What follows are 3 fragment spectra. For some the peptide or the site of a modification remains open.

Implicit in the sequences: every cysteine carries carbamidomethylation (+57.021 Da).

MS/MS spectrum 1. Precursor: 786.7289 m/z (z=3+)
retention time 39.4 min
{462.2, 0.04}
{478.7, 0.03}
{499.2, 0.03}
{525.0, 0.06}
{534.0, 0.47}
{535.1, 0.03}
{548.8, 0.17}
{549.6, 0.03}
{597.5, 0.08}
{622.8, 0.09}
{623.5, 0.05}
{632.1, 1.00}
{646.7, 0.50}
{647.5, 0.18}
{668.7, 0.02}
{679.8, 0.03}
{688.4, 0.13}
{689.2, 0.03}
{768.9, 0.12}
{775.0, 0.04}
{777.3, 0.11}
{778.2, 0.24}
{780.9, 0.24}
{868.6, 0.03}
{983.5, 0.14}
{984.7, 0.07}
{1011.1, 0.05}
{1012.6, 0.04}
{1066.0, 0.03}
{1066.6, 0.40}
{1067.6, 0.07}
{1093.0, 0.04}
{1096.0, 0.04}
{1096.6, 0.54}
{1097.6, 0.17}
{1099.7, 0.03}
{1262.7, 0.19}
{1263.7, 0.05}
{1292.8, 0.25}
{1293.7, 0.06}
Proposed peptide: IVQYHDGGIIPVPTADNTEYR
Confidence: 0.90
Could also be: none
Elemental formula: C105H160N28O34; Bond coverage: 6 of 20; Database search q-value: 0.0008; Neutral mass: 2357.165 Da; Order taken from the database: I1-I9, P13-T14, A15-E19, Y20-R21
Identified fragments: 868.6 y7 | 1066.6 y9 | 534.0 y9(2+) | 1262.7 y11 | 632.1 y11(2+) | 688.4 y12(2+) | 983.5 b9 | 1096.6 b10 | 548.8 b10(2+) | 597.5 b11(2+) | 1292.8 b12 | 646.7 b12(2+) | 1011.1 b19(2+) | 622.8 y11-H2O(2+) | 780.9 precursor-H2O(3+) | 1067.6 y9 isotope | 1097.6 b10 isotope | 1263.7 y11 isotope | 1293.7 b12 isotope

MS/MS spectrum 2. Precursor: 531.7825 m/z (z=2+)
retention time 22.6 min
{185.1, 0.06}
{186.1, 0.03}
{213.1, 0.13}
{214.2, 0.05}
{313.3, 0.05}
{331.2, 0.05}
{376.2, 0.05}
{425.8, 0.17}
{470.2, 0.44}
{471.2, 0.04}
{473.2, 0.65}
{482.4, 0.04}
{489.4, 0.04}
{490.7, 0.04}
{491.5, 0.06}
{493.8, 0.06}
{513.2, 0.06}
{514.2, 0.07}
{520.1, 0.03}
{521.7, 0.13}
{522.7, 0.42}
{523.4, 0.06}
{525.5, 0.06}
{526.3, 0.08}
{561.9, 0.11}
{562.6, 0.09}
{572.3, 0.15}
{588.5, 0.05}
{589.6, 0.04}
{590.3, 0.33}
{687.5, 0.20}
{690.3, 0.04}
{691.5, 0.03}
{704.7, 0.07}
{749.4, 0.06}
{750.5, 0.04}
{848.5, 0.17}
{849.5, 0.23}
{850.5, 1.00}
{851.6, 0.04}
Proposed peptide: VLYDVPNSR
Confidence: 0.99
Could also be: none
Elemental formula: C47H75N13O15; Bond coverage: 4 of 8; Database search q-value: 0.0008; Neutral mass: 1061.550 Da; Order taken from the database: Y3-D4, P6-R9
Identified fragments: 473.2 y4 | 572.3 y5 | 850.5 y7 | 425.8 y7(2+) | 482.4 y8(2+) | 213.1 b2 | 590.3 b5 | 185.1 a2 | 687.5 y6 or b6 | 522.7 precursor-H2O(2+) | 851.6 y7 isotope

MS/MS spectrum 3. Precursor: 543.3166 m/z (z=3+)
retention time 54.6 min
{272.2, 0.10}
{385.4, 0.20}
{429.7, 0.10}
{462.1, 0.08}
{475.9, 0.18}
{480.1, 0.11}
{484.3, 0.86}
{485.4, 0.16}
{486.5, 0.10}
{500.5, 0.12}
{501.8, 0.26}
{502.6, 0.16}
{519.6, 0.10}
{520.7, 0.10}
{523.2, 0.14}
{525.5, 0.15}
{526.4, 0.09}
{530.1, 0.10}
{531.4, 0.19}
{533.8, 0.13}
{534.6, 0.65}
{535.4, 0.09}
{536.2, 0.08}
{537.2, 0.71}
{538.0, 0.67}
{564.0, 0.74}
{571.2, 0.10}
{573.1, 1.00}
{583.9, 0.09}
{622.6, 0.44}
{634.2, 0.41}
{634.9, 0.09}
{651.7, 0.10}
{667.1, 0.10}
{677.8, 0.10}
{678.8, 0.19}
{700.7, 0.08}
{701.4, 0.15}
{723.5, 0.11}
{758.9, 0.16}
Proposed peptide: GAAERFRAVSVVPLR
Confidence: 0.40
Could also be: none
Neutral mass: 1626.928 Da
Identified fragments: 484.3 y4 | 480.1 b9(2+) | 573.1 b11(2+) | 622.6 b12(2+) | 385.4 y3 or y7(2+)

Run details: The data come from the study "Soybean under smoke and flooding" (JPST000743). Gel-free/label-free proteomics of soybean root including hypocotyl; protein extraction, tryptic digestion, nanoLC-MS/MS on an LTQ Orbitrap. Experimental condition: organism: Glycine max. Digest: trypsin. Mass spectrometer: LTQ Orbitrap. Low-resolution MS/MS; allow 0.5 m/z on fragment masses.